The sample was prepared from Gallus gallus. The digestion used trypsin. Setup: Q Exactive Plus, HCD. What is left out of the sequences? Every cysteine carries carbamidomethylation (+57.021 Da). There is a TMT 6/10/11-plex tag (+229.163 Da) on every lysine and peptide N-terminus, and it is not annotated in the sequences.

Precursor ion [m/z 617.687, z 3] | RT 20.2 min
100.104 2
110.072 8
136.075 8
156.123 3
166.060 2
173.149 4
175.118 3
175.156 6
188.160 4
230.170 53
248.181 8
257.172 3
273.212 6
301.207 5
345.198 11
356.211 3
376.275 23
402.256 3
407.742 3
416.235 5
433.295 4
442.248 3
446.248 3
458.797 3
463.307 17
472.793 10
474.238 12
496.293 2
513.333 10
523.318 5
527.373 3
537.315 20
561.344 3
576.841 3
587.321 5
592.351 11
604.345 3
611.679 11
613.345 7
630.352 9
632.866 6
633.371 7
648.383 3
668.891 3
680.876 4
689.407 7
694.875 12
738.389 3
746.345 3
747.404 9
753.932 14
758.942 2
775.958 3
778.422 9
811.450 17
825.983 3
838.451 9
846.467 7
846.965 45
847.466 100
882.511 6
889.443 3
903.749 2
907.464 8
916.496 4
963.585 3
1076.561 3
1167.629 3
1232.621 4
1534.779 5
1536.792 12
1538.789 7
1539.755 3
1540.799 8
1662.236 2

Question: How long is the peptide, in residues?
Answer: A total of 9 residues.

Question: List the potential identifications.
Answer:
#1 DEIKEWESK - 0.99

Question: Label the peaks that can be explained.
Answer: 230.170 (cleaved tag), 345.198 (b1), 376.275 (y1), 446.248 (a2), 463.307 (y2), 472.793 (b4^2), 474.238 (b2), 537.315 (b5^2), 587.321 (b3), 592.351 (y3), 611.679 (parent-18^3), 630.352 (b6^2), 632.866 (y6^2), 633.371 (y6^2 M+1), 689.407 (y7^2), 694.875 (b7^2), 738.389 (b8^2), 753.932 (y8^2), 778.422 (y4), 907.464 (y5)

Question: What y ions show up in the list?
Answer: y1, y2, y3, y4, y5, y6, y7 and y8.

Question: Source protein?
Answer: Sorting nexin-2 (SNX2, A0A8V0X9Z2), residues 447 to 455; number of other genes with the same peptide: 1.

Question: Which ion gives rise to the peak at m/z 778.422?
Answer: The signal at m/z 778.422 corresponds to y4, namely the last 4 residues (WESK), charge 1+.